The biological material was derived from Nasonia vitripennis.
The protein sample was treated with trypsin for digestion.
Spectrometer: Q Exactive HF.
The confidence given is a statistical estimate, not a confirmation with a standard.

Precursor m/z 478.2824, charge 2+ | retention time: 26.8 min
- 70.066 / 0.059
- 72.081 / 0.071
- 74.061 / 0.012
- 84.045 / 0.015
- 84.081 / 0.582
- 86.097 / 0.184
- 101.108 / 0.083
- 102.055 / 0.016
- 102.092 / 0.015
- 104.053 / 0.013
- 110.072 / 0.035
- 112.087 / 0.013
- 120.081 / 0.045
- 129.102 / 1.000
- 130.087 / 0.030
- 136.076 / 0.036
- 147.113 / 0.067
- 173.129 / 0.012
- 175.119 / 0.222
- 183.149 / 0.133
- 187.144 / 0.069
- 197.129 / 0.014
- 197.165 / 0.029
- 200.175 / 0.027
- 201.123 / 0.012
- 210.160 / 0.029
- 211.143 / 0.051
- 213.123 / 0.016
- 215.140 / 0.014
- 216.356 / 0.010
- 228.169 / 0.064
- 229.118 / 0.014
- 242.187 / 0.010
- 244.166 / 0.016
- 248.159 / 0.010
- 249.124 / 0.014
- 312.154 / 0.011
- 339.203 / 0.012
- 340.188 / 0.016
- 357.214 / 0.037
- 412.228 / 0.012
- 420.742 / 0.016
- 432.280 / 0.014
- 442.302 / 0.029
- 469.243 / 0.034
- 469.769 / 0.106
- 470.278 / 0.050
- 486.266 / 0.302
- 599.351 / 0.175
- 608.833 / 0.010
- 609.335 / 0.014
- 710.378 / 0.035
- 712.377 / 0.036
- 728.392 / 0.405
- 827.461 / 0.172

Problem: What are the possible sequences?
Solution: KVELPVDR (near certain)

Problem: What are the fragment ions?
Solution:
  175.119 y_1
  486.266 y_4
  599.351 y_5
  728.392 y_6
  827.461 y_7
  228.169 b_2
  357.214 b_3
  469.243 y_4-NH3
  710.378 y_6-H2O
  210.160 b_2-H2O
  211.143 b_2-NH3
  339.203 b_3-H2O
  340.188 b_3-NH3
  101.108 a_1
  200.175 a_2
  469.769 precursor-NH3²⁺
  197.129 internal PV
  201.123 internal VE-CO
  229.118 internal VE
  312.154 internal PVD
  70.066 immonium P
  72.081 immonium V
  84.045 immonium E-H2O
  84.081 immonium K-NH3
  86.097 immonium L/I
  102.055 immonium E
  112.087 immonium R-NH3

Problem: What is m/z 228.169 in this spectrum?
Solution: m/z 228.169 = b_2; the first 2 residues (KV), charge 1+.